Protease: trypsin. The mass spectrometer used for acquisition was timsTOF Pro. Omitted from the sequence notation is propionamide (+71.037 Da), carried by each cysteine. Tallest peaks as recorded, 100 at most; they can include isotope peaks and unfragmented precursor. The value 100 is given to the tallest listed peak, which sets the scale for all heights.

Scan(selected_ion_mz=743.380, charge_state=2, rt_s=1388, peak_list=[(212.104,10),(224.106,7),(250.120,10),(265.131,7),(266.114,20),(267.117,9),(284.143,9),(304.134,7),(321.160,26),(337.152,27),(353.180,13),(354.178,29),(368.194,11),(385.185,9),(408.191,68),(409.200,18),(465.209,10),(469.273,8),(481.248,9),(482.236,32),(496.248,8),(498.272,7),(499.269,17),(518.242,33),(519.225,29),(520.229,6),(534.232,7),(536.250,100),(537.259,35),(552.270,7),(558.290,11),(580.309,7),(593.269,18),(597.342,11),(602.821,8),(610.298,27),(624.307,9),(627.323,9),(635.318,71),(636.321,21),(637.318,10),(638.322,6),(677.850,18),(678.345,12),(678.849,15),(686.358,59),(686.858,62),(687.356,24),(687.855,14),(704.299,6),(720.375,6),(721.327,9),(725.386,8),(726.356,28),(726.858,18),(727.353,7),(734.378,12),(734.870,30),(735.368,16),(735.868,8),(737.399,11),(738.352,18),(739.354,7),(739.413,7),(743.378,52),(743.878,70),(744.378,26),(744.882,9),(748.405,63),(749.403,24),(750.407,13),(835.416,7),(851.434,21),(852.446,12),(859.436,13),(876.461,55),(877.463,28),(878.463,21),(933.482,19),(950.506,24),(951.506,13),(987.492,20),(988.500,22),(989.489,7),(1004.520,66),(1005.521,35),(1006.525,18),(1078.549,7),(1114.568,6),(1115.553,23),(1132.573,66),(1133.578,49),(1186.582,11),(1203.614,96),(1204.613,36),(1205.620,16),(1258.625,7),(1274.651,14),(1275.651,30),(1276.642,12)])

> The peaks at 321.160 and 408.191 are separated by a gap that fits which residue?
Subtraction gives 87.031, which matches the residue mass of serine (S) (87.032).

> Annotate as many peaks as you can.
321.160 y2 +CK, 408.191 y3 +S, 536.250 y4 +Q, 635.318 y5 +V, 748.405 y6 +L, 876.461 y7 +Q, 1004.520 y8 +Q, 1132.573 y9 +Q, 1203.614 y10 +A, 1274.651 y11 +A, 686.358 y12++ +P, 212.104 b2 +NP, 354.178 b4 +AA, 482.236 b5 +Q, 610.298 b6 +Q, 738.352 b7 +Q, 851.434 b8 +L, 950.506 b9 +V, 304.134 y2-NH3, 518.242 y4-H2O, 519.225 y4-NH3, 859.436 y7-NH3, 987.492 y8-NH3, 1114.568 y9-H2O, 1115.553 y9-NH3, 1186.582 y10-NH3, 677.850 y12-NH3++, 265.131 b3-H2O, 266.114 b3-NH3, 337.152 b4-NH3, 465.209 b5-NH3, 593.269 b6-NH3, 721.327 b7-NH3, 933.482 b9-NH3, 734.378 parent-H2O++, 734.870 parent-NH3++, 743.378 parent++, 368.194 internal-PAAQ, 385.185 internal-QQQ, 624.307 internal-PAAQQQ, 520.229 y4-NH3 M+1, 636.321 y5 M+1, 678.345 y12-NH3++ M+1, 678.849 y12-NH3++ M+2, 686.858 y12++ M+1, 687.356 y12++ M+2, 687.855 y12++ M+3, 735.368 parent-NH3++ M+1, 735.868 parent-NH3++ M+2, 739.354 b7 M+1, 743.878 parent++ M+1, 744.378 parent++ M+2, 744.882 parent++ M+3, 749.403 y6 M+1, 750.407 y6 M+2, 877.463 y7 M+1, 878.463 y7 M+2, 951.506 b9 M+1, 988.500 y8-NH3 M+1, 1005.521 y8 M+1, 1006.525 y8 M+2, 1133.578 y9 M+1, 1204.613 y10 M+1, 1205.620 y10 M+2

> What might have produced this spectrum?
NPAAQQQLVQSCK (prob. 0.99)

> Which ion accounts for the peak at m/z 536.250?
The ion y4 gives the peak at m/z 536.250; it corresponds to the last 4 residues (QSCK), charge 1+.